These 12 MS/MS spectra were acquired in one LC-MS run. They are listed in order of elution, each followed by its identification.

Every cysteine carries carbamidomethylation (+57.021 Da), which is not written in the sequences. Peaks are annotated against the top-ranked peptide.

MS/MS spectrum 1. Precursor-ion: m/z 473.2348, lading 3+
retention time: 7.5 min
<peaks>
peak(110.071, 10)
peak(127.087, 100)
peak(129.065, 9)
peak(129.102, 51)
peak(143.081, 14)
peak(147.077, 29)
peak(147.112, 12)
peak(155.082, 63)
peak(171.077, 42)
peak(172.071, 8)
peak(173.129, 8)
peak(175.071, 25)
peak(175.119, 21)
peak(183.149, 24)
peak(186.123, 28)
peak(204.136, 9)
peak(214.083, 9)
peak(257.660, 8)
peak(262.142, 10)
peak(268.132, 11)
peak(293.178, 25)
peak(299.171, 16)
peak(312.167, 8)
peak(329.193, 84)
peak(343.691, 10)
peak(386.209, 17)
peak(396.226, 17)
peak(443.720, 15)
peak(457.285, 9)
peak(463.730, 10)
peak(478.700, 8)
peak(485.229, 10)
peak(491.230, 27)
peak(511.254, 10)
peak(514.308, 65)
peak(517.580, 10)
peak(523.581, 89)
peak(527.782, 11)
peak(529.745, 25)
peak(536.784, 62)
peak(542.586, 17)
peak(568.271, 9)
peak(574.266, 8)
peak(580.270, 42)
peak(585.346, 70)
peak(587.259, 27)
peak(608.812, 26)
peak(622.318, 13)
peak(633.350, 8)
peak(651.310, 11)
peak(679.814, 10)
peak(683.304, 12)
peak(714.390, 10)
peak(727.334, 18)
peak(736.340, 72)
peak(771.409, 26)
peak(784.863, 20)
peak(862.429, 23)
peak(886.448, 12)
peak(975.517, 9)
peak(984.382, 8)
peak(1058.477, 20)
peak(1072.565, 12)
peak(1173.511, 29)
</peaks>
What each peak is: 129.102 y1-H2O, 147.077 a2, 147.112 y1, 175.071 b2, 214.083 b3-H2O, 262.142 y2, 527.782 y9-H2O++, 536.784 y9++, 622.318 y11++, 633.350 y5, 862.429 y7, 975.517 y8, 1072.565 y9
Call: SSGNPLNDKDKDK (prob. 0.90)

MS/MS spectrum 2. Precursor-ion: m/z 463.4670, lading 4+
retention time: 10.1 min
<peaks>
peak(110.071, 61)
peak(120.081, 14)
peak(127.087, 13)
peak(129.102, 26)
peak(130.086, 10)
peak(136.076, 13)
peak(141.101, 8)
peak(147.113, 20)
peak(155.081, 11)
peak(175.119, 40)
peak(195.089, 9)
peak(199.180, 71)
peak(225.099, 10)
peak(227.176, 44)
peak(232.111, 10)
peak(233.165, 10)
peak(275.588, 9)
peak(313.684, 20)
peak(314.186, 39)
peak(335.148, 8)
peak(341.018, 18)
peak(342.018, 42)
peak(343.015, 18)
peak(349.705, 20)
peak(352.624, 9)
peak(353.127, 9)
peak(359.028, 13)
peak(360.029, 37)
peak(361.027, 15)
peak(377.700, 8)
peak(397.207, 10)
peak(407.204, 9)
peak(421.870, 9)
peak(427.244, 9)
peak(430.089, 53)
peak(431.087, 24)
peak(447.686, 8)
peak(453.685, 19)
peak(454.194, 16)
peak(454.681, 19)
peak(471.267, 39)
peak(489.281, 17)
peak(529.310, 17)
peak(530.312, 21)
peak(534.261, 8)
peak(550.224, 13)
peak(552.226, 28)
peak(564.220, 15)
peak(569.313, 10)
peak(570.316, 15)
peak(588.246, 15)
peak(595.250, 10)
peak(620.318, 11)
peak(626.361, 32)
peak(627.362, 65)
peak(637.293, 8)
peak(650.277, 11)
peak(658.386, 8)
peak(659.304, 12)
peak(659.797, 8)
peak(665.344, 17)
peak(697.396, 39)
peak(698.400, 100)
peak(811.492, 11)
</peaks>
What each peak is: 110.071 Imm-H, 129.102 y1-H2O, 130.086 y1-NH3, 136.076 Imm-Y, 147.113 y1, 232.111 a2, 397.207 y3, 421.870 y10+++, 534.261 y4, 552.226 b9++, 588.246 b5, 659.304 b11++
Call: CVGRDDREDITHSYK (prob. 0.90)

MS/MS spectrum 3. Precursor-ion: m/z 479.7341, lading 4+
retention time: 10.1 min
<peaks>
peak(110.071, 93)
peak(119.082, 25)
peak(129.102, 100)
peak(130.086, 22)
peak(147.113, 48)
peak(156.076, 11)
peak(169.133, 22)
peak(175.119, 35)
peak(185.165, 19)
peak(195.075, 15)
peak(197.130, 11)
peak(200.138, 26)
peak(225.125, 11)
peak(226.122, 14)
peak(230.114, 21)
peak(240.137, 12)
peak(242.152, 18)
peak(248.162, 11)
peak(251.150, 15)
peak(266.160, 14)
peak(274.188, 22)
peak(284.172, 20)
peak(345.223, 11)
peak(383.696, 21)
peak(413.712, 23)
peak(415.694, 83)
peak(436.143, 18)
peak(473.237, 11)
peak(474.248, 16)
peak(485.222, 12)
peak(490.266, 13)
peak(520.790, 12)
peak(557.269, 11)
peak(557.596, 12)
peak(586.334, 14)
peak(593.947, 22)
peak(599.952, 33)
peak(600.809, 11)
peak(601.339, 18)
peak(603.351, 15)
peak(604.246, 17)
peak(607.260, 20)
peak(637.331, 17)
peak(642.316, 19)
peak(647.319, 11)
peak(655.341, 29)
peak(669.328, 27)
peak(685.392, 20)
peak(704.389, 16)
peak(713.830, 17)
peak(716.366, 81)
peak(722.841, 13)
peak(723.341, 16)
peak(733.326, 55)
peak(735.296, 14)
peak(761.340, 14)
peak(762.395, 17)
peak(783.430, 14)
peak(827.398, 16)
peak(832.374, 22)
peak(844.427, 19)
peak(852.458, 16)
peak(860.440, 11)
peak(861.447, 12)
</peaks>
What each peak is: 110.071 Imm-H, 129.102 y1-H2O, 130.086 y1-NH3, 147.113 y1, 230.114 b2, 266.160 y2-H2O, 284.172 y2, 520.790 y9++, 600.809 y10++, 637.331 y5-H2O, 655.341 y5, 713.830 y12-H2O++, 722.841 y12++, 723.341 y12++ M+1, 783.430 y6
Call: TQNKEDCSGLKEELHK (prob. 0.99)

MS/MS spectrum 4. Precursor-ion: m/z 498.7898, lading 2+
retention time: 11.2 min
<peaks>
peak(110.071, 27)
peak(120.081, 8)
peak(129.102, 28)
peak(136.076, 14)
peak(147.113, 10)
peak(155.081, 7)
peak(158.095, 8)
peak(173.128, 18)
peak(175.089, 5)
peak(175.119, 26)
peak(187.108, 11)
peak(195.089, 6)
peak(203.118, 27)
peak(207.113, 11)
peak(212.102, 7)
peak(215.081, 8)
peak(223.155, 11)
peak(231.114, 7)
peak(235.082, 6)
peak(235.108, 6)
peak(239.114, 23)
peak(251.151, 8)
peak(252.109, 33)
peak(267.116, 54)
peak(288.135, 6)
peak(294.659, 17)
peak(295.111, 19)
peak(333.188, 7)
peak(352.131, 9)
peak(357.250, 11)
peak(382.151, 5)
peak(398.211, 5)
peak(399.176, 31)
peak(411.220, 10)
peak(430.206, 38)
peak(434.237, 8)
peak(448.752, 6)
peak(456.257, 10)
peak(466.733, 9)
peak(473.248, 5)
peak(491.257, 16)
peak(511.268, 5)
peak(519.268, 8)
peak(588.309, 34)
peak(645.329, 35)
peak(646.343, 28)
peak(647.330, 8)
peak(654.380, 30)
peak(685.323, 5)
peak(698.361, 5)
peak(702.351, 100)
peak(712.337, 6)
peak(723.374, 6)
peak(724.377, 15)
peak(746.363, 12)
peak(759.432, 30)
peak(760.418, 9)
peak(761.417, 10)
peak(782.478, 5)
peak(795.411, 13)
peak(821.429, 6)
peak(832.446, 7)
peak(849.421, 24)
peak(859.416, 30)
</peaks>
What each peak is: 129.102 y1-H2O, 147.113 y1, 187.108 a2, 357.250 y3, 654.380 y6, 782.478 y7, 832.446 b8-H2O
Call: DVKPAEPLK (prob. 0.90)

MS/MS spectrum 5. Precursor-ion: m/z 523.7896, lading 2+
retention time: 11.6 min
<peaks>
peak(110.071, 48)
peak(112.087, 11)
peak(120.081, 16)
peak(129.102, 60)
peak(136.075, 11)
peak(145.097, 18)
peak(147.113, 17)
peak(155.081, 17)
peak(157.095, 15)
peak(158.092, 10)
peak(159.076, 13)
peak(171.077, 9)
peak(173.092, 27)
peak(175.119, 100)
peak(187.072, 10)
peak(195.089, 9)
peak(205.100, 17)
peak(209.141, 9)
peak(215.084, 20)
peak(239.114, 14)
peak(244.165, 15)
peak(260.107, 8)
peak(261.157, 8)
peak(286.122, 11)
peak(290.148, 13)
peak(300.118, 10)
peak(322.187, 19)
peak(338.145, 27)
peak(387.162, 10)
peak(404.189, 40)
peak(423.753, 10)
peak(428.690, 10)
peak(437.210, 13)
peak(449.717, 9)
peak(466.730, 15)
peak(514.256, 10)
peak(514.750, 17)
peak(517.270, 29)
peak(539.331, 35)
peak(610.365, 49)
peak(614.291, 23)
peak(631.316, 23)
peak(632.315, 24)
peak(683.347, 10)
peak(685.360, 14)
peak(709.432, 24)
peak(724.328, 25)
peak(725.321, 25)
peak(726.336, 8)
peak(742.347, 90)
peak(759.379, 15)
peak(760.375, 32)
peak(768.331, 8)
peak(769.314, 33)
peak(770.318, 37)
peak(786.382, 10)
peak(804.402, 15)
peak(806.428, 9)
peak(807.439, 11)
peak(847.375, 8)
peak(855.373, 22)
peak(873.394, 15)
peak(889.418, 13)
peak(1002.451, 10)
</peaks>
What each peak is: 110.071 Imm-H, 112.087 Imm-R-NH3, 158.092 y1-NH3, 173.092 a2, 175.119 y1, 338.145 b3, 423.753 y8++, 437.210 b4, 539.331 y5, 610.365 y6, 709.432 y7, 759.379 b8
Call: AEHVAPGPLR (prob. 0.99)

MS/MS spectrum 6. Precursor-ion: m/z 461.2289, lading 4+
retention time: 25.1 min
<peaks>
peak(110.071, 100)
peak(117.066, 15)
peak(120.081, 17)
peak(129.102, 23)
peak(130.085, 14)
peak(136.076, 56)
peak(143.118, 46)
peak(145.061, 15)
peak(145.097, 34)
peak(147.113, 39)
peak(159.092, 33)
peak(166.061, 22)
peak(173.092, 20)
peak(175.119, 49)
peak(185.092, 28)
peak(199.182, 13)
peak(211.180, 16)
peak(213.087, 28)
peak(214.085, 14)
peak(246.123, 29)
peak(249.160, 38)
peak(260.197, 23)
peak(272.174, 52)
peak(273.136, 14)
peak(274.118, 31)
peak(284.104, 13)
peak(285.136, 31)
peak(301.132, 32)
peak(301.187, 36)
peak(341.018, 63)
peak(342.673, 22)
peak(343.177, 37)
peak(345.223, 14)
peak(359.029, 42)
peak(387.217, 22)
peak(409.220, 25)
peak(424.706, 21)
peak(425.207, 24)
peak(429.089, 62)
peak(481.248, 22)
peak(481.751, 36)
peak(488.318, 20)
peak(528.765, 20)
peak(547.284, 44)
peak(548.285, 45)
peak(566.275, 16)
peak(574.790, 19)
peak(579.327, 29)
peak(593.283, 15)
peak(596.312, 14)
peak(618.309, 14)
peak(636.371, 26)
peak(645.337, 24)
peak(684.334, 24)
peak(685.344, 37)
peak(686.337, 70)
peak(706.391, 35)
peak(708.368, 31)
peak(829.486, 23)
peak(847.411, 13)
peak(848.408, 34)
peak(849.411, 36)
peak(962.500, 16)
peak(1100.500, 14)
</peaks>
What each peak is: 110.071 Imm-H, 136.076 Imm-Y, 143.118 a2, 159.092 Imm-W, 175.119 y1, 272.174 y2, 528.765 y8++, 593.283 y9++, 686.337 y11++
Call: GLYHSVEWRPSEEPR (prob. 0.90)

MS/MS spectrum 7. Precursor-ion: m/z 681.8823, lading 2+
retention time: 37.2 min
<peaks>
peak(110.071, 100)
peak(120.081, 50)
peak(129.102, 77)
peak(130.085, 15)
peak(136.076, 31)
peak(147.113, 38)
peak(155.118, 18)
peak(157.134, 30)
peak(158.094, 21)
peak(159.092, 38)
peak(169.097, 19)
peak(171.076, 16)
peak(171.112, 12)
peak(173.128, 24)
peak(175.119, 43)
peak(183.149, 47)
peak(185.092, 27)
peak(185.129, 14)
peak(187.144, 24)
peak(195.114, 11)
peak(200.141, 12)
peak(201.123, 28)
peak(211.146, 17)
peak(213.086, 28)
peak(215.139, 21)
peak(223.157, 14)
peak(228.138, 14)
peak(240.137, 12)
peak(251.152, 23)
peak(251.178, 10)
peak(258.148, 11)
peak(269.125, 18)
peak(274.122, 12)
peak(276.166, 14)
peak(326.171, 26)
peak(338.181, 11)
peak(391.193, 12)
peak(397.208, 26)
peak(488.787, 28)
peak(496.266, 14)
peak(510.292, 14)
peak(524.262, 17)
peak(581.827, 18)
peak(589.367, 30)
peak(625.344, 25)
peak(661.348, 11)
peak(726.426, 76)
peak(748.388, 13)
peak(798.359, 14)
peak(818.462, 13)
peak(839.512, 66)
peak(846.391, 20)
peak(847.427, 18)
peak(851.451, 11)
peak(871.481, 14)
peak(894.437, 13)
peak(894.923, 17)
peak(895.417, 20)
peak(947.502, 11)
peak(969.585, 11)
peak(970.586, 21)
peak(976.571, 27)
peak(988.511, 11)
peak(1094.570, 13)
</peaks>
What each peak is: 110.071 Imm-H, 158.094 y1-NH3, 159.092 Imm-W, 173.128 a2, 175.119 y1, 201.123 b2, 276.166 y2, 338.181 internal LHS, 488.787 y8++, 496.266 a4, 524.262 b4, 581.827 y9++, 589.367 y5, 625.344 y10++, 726.426 y6, 839.512 y7, 976.571 y8
Call: ISWHLHSLLTR (prob. 0.99)

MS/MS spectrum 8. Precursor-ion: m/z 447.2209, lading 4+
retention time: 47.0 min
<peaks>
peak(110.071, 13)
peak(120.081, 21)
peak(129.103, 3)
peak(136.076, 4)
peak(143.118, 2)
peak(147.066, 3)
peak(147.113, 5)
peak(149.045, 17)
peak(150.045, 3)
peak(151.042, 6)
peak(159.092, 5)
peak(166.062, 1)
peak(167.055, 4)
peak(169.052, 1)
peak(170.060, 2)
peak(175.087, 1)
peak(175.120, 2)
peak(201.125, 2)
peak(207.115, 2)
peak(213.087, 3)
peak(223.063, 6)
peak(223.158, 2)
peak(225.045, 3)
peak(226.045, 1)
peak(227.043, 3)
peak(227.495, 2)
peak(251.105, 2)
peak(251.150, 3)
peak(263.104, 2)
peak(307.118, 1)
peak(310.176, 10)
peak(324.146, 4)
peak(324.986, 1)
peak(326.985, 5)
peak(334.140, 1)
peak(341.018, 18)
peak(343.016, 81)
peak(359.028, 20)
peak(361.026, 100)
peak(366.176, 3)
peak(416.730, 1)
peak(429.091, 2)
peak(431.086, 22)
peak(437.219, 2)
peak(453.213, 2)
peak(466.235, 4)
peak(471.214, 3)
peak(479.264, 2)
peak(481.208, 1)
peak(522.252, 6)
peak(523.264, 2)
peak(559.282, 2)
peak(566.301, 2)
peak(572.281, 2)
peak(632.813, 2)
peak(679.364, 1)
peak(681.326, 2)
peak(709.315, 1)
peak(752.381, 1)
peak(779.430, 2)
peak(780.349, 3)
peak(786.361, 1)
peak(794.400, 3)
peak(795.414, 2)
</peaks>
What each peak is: 110.071 Imm-H, 120.081 Imm-F, 129.103 y1-H2O, 136.076 Imm-Y, 147.113 y1, 159.092 Imm-W, 310.176 y2, 471.214 b3, 522.252 y4, 566.301 b9-H2O++, 632.813 b10++, 681.326 b11++, 786.361 b6
Call: FWHISDLHLDPDYK (prob. 0.90)

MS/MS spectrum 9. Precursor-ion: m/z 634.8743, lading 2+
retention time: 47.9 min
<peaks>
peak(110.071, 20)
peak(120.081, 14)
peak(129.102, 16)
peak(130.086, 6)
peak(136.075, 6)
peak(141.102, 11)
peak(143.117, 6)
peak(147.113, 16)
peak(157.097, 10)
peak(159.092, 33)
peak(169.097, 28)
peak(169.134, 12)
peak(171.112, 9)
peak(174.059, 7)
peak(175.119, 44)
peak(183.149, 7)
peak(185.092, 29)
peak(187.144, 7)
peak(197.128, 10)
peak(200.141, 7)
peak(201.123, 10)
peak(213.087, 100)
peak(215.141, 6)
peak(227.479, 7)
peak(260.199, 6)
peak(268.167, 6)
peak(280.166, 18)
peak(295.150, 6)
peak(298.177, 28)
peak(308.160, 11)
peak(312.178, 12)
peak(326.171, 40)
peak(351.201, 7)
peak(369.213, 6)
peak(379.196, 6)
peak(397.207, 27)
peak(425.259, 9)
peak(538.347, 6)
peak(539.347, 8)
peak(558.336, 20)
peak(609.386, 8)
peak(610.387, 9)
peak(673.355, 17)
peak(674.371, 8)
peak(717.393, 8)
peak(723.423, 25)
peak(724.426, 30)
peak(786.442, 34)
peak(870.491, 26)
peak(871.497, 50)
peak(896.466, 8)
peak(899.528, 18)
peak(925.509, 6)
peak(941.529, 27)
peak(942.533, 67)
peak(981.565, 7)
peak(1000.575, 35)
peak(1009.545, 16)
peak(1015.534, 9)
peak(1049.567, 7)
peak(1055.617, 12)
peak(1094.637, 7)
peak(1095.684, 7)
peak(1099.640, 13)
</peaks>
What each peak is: 141.102 a2, 169.097 b2, 175.119 y1, 268.167 b3, 280.166 internal PVT-H2O, 298.177 internal PVT, 351.201 b4-H2O, 369.213 b4, 558.336 y6, 673.355 y7, 786.442 y8, 899.528 y9, 1000.575 y10, 1099.640 y11
Call: APVTLLDAAGLAR isolated at M+1 (prob. 0.90)

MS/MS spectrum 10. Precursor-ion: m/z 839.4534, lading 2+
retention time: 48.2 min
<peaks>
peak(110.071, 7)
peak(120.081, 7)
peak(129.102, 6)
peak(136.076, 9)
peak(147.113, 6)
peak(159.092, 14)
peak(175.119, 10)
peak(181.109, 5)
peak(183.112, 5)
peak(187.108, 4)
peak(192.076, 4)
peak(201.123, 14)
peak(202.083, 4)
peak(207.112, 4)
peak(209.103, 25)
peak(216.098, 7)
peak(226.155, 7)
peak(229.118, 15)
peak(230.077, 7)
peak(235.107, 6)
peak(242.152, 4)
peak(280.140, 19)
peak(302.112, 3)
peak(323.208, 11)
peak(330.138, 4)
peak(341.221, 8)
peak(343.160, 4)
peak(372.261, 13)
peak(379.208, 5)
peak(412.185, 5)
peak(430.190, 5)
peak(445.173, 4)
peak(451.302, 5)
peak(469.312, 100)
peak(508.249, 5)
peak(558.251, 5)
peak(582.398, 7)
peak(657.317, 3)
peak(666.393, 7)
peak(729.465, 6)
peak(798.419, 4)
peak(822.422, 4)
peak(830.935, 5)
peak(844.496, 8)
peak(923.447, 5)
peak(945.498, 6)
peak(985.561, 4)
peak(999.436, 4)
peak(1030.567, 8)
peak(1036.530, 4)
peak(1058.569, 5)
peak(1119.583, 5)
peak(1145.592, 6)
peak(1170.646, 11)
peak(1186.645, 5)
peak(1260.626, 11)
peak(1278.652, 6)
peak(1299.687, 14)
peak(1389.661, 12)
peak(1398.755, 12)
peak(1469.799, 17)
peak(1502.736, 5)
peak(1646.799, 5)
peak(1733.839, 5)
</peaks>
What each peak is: 110.071 Imm-H, 175.119 y1, 181.109 a2, 209.103 b2, 280.140 b3, 379.208 b4, 508.249 b5, 830.935 prec-NH3++, 985.561 y9, 1170.646 y11, 1299.687 y12, 1398.755 y13, 1469.799 y14
Call: AHAVEGQVEEVLGALR (prob. 0.90)

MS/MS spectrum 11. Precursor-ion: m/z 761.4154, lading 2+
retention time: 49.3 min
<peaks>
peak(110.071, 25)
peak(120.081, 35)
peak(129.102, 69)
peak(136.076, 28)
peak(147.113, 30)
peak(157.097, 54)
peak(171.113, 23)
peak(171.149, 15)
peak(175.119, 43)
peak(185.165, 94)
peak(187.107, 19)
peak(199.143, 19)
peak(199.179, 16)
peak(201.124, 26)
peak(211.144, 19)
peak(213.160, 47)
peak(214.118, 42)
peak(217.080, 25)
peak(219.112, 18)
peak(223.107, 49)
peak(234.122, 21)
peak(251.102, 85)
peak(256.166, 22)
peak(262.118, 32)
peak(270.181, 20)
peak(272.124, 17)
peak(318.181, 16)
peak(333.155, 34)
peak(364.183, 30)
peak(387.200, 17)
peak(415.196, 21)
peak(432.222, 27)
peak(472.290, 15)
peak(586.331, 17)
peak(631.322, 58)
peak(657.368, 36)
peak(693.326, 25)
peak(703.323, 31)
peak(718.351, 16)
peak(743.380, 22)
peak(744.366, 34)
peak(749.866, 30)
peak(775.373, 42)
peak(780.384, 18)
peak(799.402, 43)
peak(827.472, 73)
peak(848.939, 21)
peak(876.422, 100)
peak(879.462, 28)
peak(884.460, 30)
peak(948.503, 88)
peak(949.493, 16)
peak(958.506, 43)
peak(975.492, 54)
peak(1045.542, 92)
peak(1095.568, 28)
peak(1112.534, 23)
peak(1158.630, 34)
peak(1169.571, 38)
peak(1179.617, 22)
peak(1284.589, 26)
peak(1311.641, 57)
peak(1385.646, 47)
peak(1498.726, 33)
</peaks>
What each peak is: 136.076 Imm-Y, 175.119 y1, 223.107 a2, 251.102 b2, 364.183 b3, 472.290 y4, 586.331 y5, 657.368 y6, 827.472 y8, 958.506 y9, 1045.542 y10, 1158.630 y11
Call: SYLLSMGIANPVTR (prob. 0.90)
Likely also present: GVVNFAVVITDGHVTGSPCGGIK (3+), giving 147.113 y1, 157.097 b2, 256.166 b3, 631.322 y6, 718.351 y7, 775.373 y8, 876.422 y9, 975.492 y10, 1169.571 y12, 1385.646 y14, 1498.726 y15

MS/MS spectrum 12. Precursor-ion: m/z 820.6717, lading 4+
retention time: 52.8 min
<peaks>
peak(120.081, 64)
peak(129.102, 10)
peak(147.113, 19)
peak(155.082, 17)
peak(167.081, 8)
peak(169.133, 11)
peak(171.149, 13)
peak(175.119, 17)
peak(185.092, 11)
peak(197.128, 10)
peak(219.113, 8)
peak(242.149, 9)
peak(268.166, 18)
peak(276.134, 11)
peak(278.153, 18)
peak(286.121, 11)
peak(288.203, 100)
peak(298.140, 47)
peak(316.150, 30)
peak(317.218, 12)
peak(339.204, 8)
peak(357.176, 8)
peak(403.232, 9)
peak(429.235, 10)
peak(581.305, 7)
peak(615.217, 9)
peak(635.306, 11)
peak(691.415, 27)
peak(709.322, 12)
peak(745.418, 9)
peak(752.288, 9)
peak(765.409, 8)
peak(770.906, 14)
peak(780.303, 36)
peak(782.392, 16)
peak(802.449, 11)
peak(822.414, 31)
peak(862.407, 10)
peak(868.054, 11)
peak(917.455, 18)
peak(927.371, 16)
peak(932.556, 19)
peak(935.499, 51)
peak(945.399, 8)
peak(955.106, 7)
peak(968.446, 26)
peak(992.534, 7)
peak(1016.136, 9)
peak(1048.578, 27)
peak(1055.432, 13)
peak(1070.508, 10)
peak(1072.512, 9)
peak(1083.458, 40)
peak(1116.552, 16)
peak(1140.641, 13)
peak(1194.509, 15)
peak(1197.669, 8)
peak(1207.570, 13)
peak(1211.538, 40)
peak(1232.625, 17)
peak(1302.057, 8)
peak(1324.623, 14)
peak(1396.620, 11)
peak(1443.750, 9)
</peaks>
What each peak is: 120.081 Imm-F, 129.102 y1-H2O, 147.113 y1, 268.166 internal LPG, 286.121 internal PGM, 339.204 internal PQI, 357.176 internal IEN, 709.322 b8, 745.418 y6, 782.392 y22+++, 822.414 b9, 917.455 y17++, 935.499 b10, 1048.578 b11, 1070.508 b22++, 1116.552 y21++, 1140.641 y10
Call: TGGGEHAVLLLPGMLGSGETDFGPQIENLNKK (prob. 0.90)

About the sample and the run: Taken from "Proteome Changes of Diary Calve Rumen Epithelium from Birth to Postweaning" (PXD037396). Sampled organism(s): Bos taurus. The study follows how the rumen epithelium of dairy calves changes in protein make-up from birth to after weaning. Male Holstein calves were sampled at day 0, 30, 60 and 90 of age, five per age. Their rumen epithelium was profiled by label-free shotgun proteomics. Rumen epithelium ground in liquid nitrogen, lysed in urea buffer, reduced, alkylated, acetone precipitated, trypsin digested and C18 desalted. Label-free nanoLC-MS/MS on a C18 column with a Q Exactive HF, data-dependent top-40 HCD. Sample conditions: strain: Holstein; material: rumen epithelium. The proteins were cleaved with trypsin. Note that the data were acquired on Q Exactive HF with HCD fragmentation.